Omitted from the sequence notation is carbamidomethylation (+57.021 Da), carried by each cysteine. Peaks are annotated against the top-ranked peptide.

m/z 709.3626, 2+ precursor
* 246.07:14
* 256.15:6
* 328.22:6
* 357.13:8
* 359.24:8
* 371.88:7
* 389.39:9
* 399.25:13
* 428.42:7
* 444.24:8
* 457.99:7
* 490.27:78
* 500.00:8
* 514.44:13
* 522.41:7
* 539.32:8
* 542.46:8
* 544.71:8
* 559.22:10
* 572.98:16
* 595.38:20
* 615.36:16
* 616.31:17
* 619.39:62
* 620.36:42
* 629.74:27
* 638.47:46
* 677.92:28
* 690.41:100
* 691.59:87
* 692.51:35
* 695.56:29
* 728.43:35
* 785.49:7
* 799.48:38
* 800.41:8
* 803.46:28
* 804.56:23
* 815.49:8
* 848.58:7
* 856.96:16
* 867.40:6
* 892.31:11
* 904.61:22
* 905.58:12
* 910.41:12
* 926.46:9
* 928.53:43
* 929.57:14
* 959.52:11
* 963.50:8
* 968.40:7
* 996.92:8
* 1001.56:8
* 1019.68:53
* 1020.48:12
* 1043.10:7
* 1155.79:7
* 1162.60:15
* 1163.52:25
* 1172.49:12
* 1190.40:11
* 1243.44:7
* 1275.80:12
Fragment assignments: 246.07 = y2 +AR, 389.39 = y3 +E(me), 490.27 = y4 +T, 619.39 = y5 +E, 690.41 = y6 +A, 803.46 = y7 +L, 904.61 = y8 +T, 1019.68 = y9 +D, 1162.60 = y10 +E(me), 1275.80 = y11 +L, 638.47 = y11²⁺, 256.15 = b3 +AAL, 399.25 = b4 +E(me), 514.44 = b5 +D, 615.36 = b6 +T, 728.43 = b7 +L, 799.48 = b8 +A, 928.53 = b9 +E, 1172.49 = b11 +TE(me), 785.49 = y7-H2O, 572.98 = y10-H2O²⁺, 800.41 = b8 isotope, 905.58 = y8 isotope, 929.57 = b9 isotope
ID: AALE(me)DTLAETE(me)AR (fairly high)
Mods: methylation on E4 and methylation on E11 | Molecular formula: C59H100N16O24 | Precursor mass error: +0.7 ppm | Matched intensity: 53% | Cleavages seen: 10 of 12 | Source protein: Keratin, type I cytoskeletal 19 (KRT19, P08727) | Protein positions: 318-330 | Species: Homo sapiens | Neutral mass: 1416.711 Da | Stretches of unproven order: A12-R13

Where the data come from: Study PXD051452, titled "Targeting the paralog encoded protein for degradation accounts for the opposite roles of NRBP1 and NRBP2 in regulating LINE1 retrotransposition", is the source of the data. organism=Homo sapiens. Experimental condition: strain: MCF-7; material: cells; extract: immunoprecipitate, in-gel trypsin digest. Digestion of the proteins employed trypsin. Fragment tolerance: 0.5 m/z.